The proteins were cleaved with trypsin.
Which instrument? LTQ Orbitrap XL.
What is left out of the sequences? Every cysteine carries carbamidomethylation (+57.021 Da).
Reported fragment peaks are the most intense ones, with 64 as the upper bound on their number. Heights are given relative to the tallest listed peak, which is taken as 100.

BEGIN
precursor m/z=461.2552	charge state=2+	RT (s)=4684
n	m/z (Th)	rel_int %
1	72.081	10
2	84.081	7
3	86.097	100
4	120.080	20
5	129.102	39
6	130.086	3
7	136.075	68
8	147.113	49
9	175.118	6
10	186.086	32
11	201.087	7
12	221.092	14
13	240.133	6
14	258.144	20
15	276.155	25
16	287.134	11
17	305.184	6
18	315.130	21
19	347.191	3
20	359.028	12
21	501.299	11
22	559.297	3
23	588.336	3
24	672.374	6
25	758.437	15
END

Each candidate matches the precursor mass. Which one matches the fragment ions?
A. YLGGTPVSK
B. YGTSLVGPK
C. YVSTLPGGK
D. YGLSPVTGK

The answer is D. Matched b and y ions stand at 3 for A, 3 for B, 2 for C and 6 for D.

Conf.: 0.99
Fragment annotation:
imm. V 72.081
imm. K-NH3 84.081
imm. L/I 86.097
y1-H2O 129.102
y1-NH3 130.086
imm. Y 136.075
y1 147.113
b2 221.092
int GLS-H2O 240.133
int GLS 258.144
y3 305.184
y5 501.299
y6 588.336
y8 758.437